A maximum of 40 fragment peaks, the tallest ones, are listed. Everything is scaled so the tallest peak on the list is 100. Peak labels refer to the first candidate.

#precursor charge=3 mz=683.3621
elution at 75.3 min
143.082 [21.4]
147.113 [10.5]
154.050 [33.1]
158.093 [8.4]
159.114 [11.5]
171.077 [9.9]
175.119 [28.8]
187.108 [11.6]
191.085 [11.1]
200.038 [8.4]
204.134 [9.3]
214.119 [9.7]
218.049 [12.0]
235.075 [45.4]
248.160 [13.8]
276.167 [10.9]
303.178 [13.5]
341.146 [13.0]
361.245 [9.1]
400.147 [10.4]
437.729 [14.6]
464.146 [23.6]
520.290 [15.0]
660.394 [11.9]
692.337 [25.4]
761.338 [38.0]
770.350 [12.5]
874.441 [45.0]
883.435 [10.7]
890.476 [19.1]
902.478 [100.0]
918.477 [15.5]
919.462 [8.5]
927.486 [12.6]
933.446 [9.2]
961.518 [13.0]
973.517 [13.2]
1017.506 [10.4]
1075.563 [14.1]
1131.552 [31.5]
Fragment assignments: 147.11 = y1, 158.09 = b3++, 248.16 = y2, 361.25 = y3, 437.73 = b8++, 660.39 = y6, 874.44 = b8, 890.48 = y8, 961.52 = y9, 973.52 = b9, 1075.56 = y10
Matches:
1. GTRPSFDLVNAETGEIITK (confidence 0.99)
Modifications: none; Elemental formula: C89H146N24O31; Theoretical neutral mass: 2047.0586 Da; Share of listed intensity explained: 23%; Cleavages seen: 9 of 18; Neutral mass: 2047.064 Da; Residues the ladder does not order: G1-R3, P4-L8, E12-T13, G14-I16

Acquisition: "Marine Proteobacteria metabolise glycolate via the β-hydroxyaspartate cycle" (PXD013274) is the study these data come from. This sample is of Paracoccus denitrificans PD1222 origin. Experimental condition: strain: PD1222; material: cells; time: mid-exponential phase; extract: SDS lysate, tryptic peptides (SP3). The peptides come from proteins digested with trypsin. The instrument was Q Exactive.